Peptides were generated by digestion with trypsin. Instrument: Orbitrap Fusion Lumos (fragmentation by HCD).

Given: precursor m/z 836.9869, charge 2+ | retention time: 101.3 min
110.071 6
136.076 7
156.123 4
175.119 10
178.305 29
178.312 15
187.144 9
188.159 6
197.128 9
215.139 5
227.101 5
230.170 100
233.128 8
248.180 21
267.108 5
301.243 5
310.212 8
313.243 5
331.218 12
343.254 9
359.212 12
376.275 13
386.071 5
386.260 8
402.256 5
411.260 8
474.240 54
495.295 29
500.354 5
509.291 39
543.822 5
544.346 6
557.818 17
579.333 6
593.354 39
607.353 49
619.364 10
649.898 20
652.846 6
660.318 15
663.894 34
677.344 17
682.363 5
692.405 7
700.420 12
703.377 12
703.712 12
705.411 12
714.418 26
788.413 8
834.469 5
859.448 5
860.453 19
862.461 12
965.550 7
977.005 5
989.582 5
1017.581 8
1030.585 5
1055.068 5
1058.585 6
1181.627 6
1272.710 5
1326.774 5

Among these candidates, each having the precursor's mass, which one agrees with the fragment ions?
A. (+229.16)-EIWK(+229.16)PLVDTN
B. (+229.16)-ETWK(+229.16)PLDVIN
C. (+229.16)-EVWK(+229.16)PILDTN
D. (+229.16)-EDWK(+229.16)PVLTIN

Candidate D: (+229.16)-EDWK(+229.16)PVLTIN. The number of matched b and y ions is 1 for A, 3 for B, 1 for C and 9 for D.

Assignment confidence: 99%
Annotated peaks:
359.212  b1
474.240  b2
660.318  b3
1017.581  b4
557.818  b5²⁺
607.353  b6²⁺
1326.774  b7
663.894  b7²⁺
714.418  b8²⁺
705.411  b8-H2O²⁺
331.218  a1
989.582  a4
310.212  internal-PVL
411.260  internal-PVLT
230.170  tag ion